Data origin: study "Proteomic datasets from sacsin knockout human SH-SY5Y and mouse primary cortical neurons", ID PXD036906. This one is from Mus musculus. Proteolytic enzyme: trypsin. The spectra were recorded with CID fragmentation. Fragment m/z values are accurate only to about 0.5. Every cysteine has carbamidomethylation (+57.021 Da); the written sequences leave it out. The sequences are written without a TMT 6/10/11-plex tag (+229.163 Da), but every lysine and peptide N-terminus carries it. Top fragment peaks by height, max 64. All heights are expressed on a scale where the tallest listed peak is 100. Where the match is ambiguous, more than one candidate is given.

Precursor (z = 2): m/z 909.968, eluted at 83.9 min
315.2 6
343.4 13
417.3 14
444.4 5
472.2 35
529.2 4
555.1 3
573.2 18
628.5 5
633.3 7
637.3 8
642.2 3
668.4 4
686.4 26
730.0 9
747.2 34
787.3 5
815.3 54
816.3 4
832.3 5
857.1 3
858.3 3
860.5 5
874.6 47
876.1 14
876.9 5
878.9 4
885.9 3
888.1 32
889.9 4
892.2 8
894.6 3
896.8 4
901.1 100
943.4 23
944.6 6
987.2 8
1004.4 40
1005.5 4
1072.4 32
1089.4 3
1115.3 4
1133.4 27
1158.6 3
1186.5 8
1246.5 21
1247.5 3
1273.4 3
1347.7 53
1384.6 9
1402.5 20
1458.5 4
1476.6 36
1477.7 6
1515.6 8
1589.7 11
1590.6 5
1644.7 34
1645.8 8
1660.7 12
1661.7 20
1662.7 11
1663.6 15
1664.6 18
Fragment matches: {"y3 +LER": 417.3, "y5 +SE": 633.3, "y6 +N": 747.2, "y7 +E": 876.1, "y8 +Q": 1004.4, "y9 +E": 1133.4, "y10 +L": 1246.5, "y11 +T": 1347.7, "y12 +E": 1476.6, "b2 +LE": 472.2, "b3 +T": 573.2, "b4 +L": 686.4, "b5 +E": 815.3, "b6 +Q": 943.4, "b7 +E": 1072.4, "b8 +N": 1186.5, "b9 +S": 1273.4, "b10 +E": 1402.5, "b11 +L": 1515.6, "b12 +E": 1644.7, "y4-NH3": 529.2, "y8-NH3": 987.2, "y9-H2O": 1115.3, "y12-H2O": 1458.5, "y12-H2O++": 730.0, "b3-H2O": 555.1, "b4-H2O": 668.4, "b10-H2O": 1384.6, "a1": 315.2, "a5": 787.3, "precursor-H2O++": 901.1, "b5 M+1": 816.3, "y7 M+1": 876.9, "y8 M+1": 1005.5, "y10 M+1": 1247.5, "y12 M+1": 1477.7, "b12 M+1": 1645.8}
Proposed peptides:
#1 LETLEQENSELER	99%
Molecular formula: C73[13C]4H128N19[15N]O30; Theoretical neutral mass: 1817.9210 Da; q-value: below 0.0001; Species: Mus musculus; Precursor neutral mass: 1817.921 Da; Stretches of unproven order: none